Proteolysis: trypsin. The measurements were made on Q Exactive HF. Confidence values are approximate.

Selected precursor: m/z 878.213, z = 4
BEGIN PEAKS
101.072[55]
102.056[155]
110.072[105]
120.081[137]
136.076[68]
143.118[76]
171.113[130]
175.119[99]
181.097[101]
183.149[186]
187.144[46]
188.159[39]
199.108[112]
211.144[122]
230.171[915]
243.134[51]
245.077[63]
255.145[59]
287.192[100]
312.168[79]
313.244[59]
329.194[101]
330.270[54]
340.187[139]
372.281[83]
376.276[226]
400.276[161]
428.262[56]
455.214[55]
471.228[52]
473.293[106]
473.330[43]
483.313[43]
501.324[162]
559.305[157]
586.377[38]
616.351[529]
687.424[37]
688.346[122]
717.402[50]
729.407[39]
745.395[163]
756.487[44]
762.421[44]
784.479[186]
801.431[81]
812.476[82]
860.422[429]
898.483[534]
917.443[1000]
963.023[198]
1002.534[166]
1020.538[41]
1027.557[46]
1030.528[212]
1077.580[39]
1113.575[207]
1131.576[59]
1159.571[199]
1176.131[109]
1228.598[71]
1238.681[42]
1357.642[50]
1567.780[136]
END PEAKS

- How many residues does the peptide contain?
  28 residues.

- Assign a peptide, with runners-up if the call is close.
  (tmt)-GLTDEDGLEPTIDK(tmt)PLEDSQPLEMVGPR
Estimated probability: 99%

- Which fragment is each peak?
  175.119 y1
329.194 y3
428.262 y4
559.305 y5
688.346 y6
801.431 y7
898.483 y8
1113.575 y10
1228.598 y11
1567.780 y14
963.023 y15(2+)
1176.131 y19(2+)
287.192 b1
400.276 b2
501.324 b3
616.351 b4
745.395 b5
860.422 b6
917.443 b7
1030.528 b8
1159.571 b9
255.145 y2-NH3
312.168 y3-NH3
483.313 b3-H2O
372.281 a2
473.330 a3
717.402 a5
1002.534 a8
1131.576 a9
143.118 GL-CO internal
171.113 GL internal
181.097 PT-H2O internal
183.149 PL-CO internal
199.108 PT internal
211.144 PL internal
243.134 LE internal
245.077 DE internal
340.187 LEP internal
455.214 PLED internal
471.228 PLEM internal
473.293 DK(tmt) internal
586.377 IDK(tmt) internal
687.424 TIDK(tmt) internal
784.479 PTIDK(tmt) internal
101.072 Imm-Q
102.056 Imm-E
230.171 whole tag

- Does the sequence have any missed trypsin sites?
  Count: 0.